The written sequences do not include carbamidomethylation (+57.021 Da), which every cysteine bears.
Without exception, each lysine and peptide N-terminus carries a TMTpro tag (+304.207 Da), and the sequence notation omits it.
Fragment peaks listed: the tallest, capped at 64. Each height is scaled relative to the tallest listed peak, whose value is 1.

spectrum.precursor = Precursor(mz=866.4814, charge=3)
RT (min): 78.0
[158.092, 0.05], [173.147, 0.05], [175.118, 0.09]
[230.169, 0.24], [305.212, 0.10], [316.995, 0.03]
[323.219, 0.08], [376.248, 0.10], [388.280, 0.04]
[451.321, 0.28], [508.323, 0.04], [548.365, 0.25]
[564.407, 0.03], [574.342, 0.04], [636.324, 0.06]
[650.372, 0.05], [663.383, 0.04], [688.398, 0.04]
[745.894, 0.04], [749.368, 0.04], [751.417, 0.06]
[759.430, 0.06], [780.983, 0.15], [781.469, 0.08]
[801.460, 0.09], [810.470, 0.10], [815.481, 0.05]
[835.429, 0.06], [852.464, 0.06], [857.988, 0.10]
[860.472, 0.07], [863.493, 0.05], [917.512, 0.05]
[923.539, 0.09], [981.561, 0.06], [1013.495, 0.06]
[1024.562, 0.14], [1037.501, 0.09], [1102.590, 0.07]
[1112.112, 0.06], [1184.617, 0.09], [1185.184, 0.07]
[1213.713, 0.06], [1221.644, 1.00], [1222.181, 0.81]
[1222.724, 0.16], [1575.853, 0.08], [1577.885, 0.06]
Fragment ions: 175.118 y1+, 780.983 y11++, 981.561 y16++, 376.248 b1+, 636.324 b3+, 1037.501 b8+, 835.429 b11++, 158.092 y1-NH3+, 1102.590 y18-H2O++, 860.472 precursor-H2O+++, 305.212 tag ion
Interpretation: AMEGAGTDEKALIEILATR (90%)
Monoisotopic mass: 2596.4391 Da
Share of listed intensity explained: 16%
Bond coverage: 5 of 18
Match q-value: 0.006
Order taken from the database: M2-E3, G4-D8, E9-A11, L12-T18

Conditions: The study covers Homo sapiens and Bos taurus. Enzymatic digestion was performed using trypsin. MS instrument: Orbitrap Ascend | fragmentation: HCD.